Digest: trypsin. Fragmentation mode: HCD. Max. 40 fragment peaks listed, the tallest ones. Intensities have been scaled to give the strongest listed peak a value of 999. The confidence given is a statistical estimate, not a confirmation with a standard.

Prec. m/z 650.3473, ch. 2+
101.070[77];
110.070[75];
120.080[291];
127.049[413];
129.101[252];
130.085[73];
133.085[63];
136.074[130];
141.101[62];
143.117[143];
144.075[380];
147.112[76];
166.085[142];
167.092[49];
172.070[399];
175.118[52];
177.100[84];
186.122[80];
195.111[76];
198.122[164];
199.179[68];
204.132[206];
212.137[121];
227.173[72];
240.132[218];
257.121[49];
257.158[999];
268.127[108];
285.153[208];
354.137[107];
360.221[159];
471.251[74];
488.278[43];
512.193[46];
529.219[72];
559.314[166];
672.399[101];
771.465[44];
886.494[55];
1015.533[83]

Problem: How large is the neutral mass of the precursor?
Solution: In daltons, 1298.680, from (m/z − 1.00728) × 2.

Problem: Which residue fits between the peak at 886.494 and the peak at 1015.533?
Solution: A residue mass of 129.043, that of glutamate (E), matches the observed gap of 129.039.

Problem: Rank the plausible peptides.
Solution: {"(+57.02)-NIEDVIAQGVGK": "very likely, 85%"}

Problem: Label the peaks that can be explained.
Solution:
- y(1), 147.112
- y(2), 204.132
- y(4), 360.221
- y(5), 488.278
- y(6), 559.314
- y(7), 672.399
- y(8), 771.465
- y(9), 886.494
- y(10), 1015.533
- b(1), 172.070
- b(2), 285.153
- b(4), 529.219
- y(1)-H2O, 129.101
- y(1)-NH3, 130.085
- y(2)-H2O, 186.122
- y(5)-NH3, 471.251
- b(2)-NH3, 268.127
- b(4)-NH3, 512.193
- a(1), 144.075
- a(2), 257.158
- int(AQG), 257.121
- Imm-Q, 101.070